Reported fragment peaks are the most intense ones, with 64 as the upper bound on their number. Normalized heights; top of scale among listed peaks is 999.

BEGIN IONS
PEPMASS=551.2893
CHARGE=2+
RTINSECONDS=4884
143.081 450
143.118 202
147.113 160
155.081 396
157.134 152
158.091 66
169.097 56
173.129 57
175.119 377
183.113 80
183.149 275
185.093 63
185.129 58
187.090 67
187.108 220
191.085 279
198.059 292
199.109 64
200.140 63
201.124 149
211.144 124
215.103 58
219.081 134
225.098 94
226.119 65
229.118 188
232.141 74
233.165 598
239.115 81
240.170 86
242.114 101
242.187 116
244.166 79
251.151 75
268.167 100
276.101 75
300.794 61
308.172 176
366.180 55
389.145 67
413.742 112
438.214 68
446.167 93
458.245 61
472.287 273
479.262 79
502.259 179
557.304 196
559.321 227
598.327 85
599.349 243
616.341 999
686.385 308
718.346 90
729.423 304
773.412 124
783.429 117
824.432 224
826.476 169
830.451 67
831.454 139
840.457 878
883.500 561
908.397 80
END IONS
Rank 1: SMGPLGSPLSR - 0.99
Modified residues: none
Theoretical neutral mass: 1100.5648 Da
Error: -0.7 ppm
Share of listed intensity explained: 33%
Bond coverage: 7 of 10
Neutral mass: 1100.564 Da
Specificity: one end was not made by the enzyme
Peaks accounted for: 158.091 -> y1-NH3, 175.119 -> y1, 191.085 -> a2, 219.081 -> b2, 242.114 -> internal GSP, 268.167 -> internal GPL, 276.101 -> b3, 413.742 -> y8(2+), 472.287 -> y4, 559.321 -> y5, 598.327 -> y6-H2O, 616.341 -> y6, 729.423 -> y7, 826.476 -> y8, 883.500 -> y9

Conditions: The sample was prepared from Rattus norvegicus. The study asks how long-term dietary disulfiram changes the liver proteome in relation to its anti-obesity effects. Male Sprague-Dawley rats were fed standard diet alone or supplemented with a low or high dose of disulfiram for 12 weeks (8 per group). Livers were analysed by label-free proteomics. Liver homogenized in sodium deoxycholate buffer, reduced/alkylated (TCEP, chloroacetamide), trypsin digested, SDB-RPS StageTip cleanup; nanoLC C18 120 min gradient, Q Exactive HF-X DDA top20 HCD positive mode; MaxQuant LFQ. Recorded for this sample: strain: Sprague-Dawley; material: liver; treatment: disulfiram; dose: 100 mg/kg body weight; medium: standard diet; time: 12 weeks. Protease for the digest: trypsin. Fragmentation was done with HCD.